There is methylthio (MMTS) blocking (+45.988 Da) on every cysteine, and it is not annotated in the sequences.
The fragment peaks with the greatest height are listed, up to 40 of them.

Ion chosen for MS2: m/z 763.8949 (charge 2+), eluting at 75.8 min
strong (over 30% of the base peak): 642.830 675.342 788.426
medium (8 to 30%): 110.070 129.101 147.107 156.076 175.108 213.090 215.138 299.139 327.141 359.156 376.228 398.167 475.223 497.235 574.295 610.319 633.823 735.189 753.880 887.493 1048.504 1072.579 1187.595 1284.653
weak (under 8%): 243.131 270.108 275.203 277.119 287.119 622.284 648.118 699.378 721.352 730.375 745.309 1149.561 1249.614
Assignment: ELPDGQVITVGNER
How sure: 99%
PTMs: none | Chemical formula: C64H107N19O24 | Precursor error: +1.1 ppm | Intensity explained: 66% | Backbone bonds with an ion: 9 of 13 | Neutral mass: 1525.775 Da
Peak labels:
ion	m/z
y4+	475.22
y5+	574.30
y6+	675.34
y7+	788.43
y8+	887.49
y10+	1072.58
y11+	1187.60
y12+	1284.65
y12++	642.83
y13++	699.38
b2+	243.13
y12-H2O++	633.82
b6-H2O+	622.28
b7-H2O+	721.35
a2+	215.14
internal PDG	270.11
internal PDGQ	398.17
internal PDGQV	497.24
internal PDGQVI	610.32

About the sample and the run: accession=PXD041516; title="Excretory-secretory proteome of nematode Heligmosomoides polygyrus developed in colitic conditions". Biological source: Heligmosomoides polygyrus bakeri. The enzyme used for digestion was trypsin. These spectra were measured on LTQ Orbitrap Elite.